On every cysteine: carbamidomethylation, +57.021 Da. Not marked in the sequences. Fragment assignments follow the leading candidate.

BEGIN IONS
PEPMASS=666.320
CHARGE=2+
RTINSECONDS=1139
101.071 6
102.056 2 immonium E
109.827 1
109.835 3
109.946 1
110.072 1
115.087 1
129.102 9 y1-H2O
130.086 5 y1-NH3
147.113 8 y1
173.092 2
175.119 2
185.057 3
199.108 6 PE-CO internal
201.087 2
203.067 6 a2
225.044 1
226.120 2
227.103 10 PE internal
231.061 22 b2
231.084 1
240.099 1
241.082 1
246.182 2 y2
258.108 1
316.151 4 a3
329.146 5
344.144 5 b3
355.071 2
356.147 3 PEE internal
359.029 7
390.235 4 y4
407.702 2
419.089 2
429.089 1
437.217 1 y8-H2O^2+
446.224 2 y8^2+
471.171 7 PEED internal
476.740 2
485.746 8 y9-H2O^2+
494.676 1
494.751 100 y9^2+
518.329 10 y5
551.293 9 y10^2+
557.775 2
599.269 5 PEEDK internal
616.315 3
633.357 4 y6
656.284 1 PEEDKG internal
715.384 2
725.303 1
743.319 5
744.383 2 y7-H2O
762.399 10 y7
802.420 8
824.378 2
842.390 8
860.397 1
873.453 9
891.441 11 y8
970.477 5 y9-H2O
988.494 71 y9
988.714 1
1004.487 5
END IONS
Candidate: DDIPEEDKGSVK
Confidence: confident
Mods: none | Chemical formula: C55H90N14O24 | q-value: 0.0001 | Protein match: Protein FRG1 (Frg1, P97376) | Species: Mus musculus | Precursor neutral mass: 1330.625 Da | Order not shown by the fragments: G9-S10
Likely also present: AEQMASVQNAQR, charge 2, m/z 666.82; its peaks: y1 175.119, b2 201.087, b3 329.146, y5 616.315, y6 715.384, y7 802.420, y8 873.453

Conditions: Sample: Mus musculus. Cleavage enzyme: trypsin. Instrument and fragmentation method: Q Exactive, HCD.